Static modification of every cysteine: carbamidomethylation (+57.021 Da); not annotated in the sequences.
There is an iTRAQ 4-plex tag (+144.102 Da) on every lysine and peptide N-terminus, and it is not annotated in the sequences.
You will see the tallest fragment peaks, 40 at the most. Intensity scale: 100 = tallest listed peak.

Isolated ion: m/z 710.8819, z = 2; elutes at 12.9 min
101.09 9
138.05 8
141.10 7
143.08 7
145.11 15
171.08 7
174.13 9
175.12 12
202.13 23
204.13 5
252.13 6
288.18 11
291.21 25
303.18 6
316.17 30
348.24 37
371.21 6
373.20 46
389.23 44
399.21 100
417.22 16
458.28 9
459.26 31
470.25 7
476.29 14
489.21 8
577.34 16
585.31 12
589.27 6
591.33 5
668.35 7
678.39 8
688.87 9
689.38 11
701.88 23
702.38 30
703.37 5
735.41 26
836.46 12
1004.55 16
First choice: GNTPATGTTQGK - 0.99
PTMs: only the fixed ones; Monoisotopic mass: 1419.7561 Da; Share of listed intensity explained: 71%; Cleavages seen: 10 of 11; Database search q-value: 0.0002; Protein: Ribosome-binding protein 1 (RRBP1, Q9P2E9); Organism: Homo sapiens
Assigned peaks: b3-H2O (399.21), a3 (389.23), y2 (348.24), b2 (316.17), prec-H2O 2+ isotope (702.38), y6 (735.41), y1 (291.21), prec-H2O 2+ (701.88), b1 (202.13), y4 (577.34), b3 (417.22), y9 (1004.55), whole tag (145.11), y3 (476.29), y7 (836.46), b5 (585.31), a2 (288.18), a1 (174.13), y3-H2O (458.28), y5 (678.39), b6-H2O (668.35)

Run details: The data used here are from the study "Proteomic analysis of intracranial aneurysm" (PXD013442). Sample: Homo sapiens. Experimental condition: material: brain vessel tissue; groups in itraq mix: control and three intracranial aneurysm subgroups (pooled). The protein sample was treated with trypsin for digestion. Measured on LTQ Orbitrap (HCD).